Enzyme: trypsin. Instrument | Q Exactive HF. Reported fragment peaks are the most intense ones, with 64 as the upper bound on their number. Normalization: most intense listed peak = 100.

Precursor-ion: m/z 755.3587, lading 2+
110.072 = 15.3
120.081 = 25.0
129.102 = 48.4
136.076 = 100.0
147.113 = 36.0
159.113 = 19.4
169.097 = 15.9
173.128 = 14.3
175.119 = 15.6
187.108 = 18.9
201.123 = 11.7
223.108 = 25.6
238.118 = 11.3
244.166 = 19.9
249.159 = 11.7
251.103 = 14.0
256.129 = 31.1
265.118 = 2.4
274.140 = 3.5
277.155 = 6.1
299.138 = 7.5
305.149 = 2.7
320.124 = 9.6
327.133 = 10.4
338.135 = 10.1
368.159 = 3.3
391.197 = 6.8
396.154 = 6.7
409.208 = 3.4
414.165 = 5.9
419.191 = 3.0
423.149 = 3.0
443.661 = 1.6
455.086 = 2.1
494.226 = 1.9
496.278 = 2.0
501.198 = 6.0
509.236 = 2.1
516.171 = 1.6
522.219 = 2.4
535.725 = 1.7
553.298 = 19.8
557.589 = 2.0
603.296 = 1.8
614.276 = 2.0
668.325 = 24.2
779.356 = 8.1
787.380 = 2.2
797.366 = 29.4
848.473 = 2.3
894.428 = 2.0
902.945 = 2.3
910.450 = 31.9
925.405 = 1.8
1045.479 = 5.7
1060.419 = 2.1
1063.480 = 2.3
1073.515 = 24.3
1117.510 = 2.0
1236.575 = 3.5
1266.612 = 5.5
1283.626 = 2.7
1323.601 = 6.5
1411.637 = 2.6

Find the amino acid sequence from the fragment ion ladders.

Precursor m/z 755.3587 at 2+ works out to 1508.703 Da neutral mass.

y ladder from the C-terminus, baseline water + proton = 19.018:
y1 147.113: +128.095 = K
y(n) 496.278: +349.165 = an unresolved gap
y(n) 553.298: +57.020 = G
y(n) 668.325: +115.027 = a mass that would fit D
y(n) 797.366: +129.041 = E
y(n) 910.450: +113.084 = L/I
y(n) 1073.515: +163.065 = Y
y(n) 1236.575: +163.060 = Y
y(n) 1323.601: +87.026 = S
The gap from the last y ion to the whole peptide (MH+) is 186.11, which corresponds to perhaps S + V (order unknown)

Starting from a proton (1.007), the b series reads from the N-terminus:
b2 187.108: +186.101 = perhaps S + V (order unknown)
b3 274.140: +87.032 = S

Combined: [186.101 Da]SYYLE[115.027 Da]G[349.165 Da]K. These steps give only the mass of each gap. I and L are not distinguished.

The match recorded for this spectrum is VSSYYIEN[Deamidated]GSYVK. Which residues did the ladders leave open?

VS weighs 186.100, for the gap of 186.101.
N[Deamidated] weighs 115.027, for the gap of 115.027.
SYV weighs 349.164, for the gap of 349.165.
The whole peptide comes to 1508.703 Da, against 1508.703 measured.

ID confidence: 99%
Annotation: 147.113 y1, 496.278 y4, 553.298 y5, 668.325 y6, 797.366 y7, 910.450 y8, 1073.515 y9, 1236.575 y10, 1323.601 y11, 187.108 b2, 274.140 b3, 129.102 y1-H2O, 779.356 y7-H2O, 169.097 b2-H2O, 256.129 b3-H2O, 419.191 b4-H2O, 159.113 a2, 223.108 int. SY-CO, 249.159 int. YI-CO, 251.103 int. SY, 277.155 int. YI, 299.138 int. YY-CO, 320.124 int. SSY-H2O, 327.133 int. YY, 338.135 int. SSY, 396.154 int. SYY-H2O, 414.165 int. SYY, 423.149 int. N[Deamidated]GSY, 501.198 int. SSYY, 136.076 imm Y